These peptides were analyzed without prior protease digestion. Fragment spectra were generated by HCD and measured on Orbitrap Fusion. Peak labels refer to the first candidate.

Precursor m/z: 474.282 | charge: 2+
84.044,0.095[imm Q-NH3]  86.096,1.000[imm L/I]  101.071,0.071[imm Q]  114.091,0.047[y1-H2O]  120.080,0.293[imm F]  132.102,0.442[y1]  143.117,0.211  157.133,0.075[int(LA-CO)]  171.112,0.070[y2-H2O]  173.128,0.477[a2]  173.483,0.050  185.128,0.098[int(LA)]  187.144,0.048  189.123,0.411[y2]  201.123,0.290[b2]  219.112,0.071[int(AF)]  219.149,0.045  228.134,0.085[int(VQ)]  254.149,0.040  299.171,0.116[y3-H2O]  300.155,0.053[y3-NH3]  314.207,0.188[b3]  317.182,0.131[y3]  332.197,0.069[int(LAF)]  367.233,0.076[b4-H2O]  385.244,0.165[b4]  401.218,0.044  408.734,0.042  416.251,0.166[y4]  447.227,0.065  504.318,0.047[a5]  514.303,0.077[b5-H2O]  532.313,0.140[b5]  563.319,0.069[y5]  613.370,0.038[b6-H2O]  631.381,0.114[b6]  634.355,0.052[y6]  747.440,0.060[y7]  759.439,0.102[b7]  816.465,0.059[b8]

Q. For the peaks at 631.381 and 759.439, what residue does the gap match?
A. It works out to 128.058, which fits glutamine (Q) (residue mass 128.059).

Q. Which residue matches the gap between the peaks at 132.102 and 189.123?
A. Gap 57.021: glycine (G), residue mass 57.021.

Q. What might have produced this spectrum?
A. SLLAFVQGL
Conf.: very strong

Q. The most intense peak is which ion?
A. You are looking at imm L/I at m/z 86.096, which corresponds to the immonium ion of leucine or isoleucine.